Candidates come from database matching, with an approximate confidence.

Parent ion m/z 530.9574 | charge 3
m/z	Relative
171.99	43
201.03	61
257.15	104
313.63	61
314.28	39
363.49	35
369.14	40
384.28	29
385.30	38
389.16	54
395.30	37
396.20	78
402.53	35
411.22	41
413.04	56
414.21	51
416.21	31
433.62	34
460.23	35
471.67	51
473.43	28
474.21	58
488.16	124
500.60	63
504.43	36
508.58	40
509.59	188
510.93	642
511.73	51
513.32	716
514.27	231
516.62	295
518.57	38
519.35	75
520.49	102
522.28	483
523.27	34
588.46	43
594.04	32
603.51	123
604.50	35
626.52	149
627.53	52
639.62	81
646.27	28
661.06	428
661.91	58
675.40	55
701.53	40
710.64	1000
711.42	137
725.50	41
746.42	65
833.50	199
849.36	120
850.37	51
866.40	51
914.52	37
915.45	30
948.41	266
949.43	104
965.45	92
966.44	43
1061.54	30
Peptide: (+43.01)-QVDEHDVVLPLRK
Estimated confidence: more likely than not, 80%
Explained peaks: y3 (416.21) | y4 (513.32) | y4²⁺ (257.15) | y5 (626.52) | y6 (725.50) | y6²⁺ (363.49) | y7²⁺ (413.04) | y10²⁺ (603.51) | y11²⁺ (661.06) | y12²⁺ (710.64) | b1 (171.99) | b6²⁺ (384.28) | b7 (866.40) | b8 (965.45) | b10²⁺ (588.46) | b3-NH3 (369.14) | b7-NH3 (849.36) | b8-NH3 (948.41) | y4 13C (514.27) | y5 13C (627.53) | b7-NH3 13C (850.37) | b8-NH3 13C (949.43) | b8 13C (966.44)

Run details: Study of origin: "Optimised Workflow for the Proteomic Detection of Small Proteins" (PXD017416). The sample is from Bacillus subtilis subsp. subtilis str. 168. Sample details: strain: 168 trp+; material: cells; extract: Lys-C digest; method: LTQ Orbitrap Elite, CID. Fragmentation was done with CID. Fragment tolerance: 0.5 m/z.